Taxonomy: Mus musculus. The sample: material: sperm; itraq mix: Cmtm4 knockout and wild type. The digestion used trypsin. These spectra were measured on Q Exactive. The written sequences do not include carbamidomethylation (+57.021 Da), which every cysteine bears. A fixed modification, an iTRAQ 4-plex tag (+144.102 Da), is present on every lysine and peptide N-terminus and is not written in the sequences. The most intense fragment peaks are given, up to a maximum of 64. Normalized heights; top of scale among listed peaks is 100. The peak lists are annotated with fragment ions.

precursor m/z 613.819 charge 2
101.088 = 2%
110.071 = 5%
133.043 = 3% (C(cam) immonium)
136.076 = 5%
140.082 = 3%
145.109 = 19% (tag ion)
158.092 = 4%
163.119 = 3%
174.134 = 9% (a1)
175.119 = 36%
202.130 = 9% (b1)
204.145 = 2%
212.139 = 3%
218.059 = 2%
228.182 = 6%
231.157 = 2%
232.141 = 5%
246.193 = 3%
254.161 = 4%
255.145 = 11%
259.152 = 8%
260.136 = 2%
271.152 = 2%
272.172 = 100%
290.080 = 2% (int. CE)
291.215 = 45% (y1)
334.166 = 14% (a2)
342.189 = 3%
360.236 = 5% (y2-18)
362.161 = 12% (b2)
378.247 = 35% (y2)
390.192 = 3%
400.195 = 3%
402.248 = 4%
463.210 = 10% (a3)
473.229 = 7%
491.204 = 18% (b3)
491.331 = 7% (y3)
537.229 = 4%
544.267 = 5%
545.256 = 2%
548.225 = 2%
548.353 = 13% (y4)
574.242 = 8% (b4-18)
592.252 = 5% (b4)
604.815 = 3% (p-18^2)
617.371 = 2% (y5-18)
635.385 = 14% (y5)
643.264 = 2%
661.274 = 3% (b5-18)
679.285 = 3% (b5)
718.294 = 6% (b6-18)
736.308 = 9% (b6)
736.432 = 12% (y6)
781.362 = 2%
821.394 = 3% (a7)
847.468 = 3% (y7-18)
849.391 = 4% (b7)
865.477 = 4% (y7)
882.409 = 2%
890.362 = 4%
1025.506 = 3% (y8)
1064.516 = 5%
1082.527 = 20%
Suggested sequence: GCETSGLSK
Conf.: 0.99
Runners-up: -
Modified residues: only the fixed ones
Formula: C44[13C]6H87N13[15N]2O18S
Matched intensity: 50%
Cleavages seen: 8 of 8
From protein: Na(+)/citrate cotransporter (Slc13a5, Q67BT3)
Organism: Mus musculus
Measured neutral mass: 1225.623 Da
Order taken from the database: none